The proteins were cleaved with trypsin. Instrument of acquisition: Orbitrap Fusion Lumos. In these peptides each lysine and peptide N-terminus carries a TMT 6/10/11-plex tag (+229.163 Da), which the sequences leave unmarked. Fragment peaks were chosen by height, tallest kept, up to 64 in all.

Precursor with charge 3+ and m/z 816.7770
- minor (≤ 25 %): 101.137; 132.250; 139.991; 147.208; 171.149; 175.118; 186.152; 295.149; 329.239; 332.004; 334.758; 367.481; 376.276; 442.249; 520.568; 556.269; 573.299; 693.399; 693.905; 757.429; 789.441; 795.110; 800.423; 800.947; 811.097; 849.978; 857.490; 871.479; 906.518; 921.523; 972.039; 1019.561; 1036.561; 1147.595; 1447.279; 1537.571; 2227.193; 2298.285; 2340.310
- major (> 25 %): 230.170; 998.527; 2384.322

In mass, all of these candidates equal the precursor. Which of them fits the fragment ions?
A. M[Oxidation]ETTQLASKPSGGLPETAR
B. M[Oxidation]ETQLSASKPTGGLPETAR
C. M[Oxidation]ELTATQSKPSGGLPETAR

Choose B, M[Oxidation]ETQLSASKPTGGLPETAR. Tally of matched b and y ions: 6 for A, 10 for B and 5 for C.

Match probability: 0.99
Fragment annotation: y1 = 175.118 | tag ion = 230.170 | b2-64 = 442.249 | y5-17 = 556.269 | y5 = 573.299 | y13^2+ = 757.429 | y8 = 800.423 | y14^2+ = 800.947 | precursor-17^3+ = 811.097 | y15^2+ = 857.490 | y16^2+ = 921.523 | y17^2+ = 972.039 | y10 = 998.527 | y18^2+ = 1036.561